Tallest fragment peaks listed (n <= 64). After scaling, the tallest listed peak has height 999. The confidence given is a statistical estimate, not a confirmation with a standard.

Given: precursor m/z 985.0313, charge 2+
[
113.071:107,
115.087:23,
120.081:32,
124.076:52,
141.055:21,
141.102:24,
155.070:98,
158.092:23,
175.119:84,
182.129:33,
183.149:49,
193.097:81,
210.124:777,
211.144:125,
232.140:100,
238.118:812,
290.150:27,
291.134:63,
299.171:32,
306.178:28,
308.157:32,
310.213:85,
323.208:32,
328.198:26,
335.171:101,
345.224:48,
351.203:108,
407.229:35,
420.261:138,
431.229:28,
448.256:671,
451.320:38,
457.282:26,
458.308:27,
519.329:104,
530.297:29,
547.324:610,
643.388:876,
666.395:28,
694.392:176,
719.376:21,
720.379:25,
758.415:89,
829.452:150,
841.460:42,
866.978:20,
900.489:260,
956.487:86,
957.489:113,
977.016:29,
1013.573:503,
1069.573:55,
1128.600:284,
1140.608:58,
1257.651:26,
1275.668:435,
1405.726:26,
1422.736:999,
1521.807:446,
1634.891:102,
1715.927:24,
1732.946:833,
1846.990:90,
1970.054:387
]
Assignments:
451.320  y1
694.392  y3
841.460  y4
956.487  y5
1069.573  y6
1422.736  y9
900.489  b5
1013.573  b6
1128.600  b7
1275.668  b8
1405.726  y9-NH3
1257.651  b8-H2O
120.081  F immonium
Leading candidate: [TMTpro]-LEESHLDFDQK[TMTpro] [probable, 85%]
Intensity explained: 27% | Cleavages seen: 6 of 10 | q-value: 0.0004 | From protein: Nesprin-2 (LOC103067862, A0A9F5IY19) | Position in protein: 3255-3265 | Taxon: Python bivittatus | Precursor neutral mass: 1968.048 Da | Residues the ladder does not order: L1-E2, E3-H5, D9-Q10

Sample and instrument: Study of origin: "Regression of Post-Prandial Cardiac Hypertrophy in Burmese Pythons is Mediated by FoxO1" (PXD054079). Material from Python bivittatus was analysed. Conditions of this sample: material: heart ventricle tissue; mixed: pooled feeding timepoints (TMT multiplex). Digest: trypsin. MS instrument: Q Exactive HF-X. Fragment peaks have been charge-reduced to 1+ wherever their charge could be determined.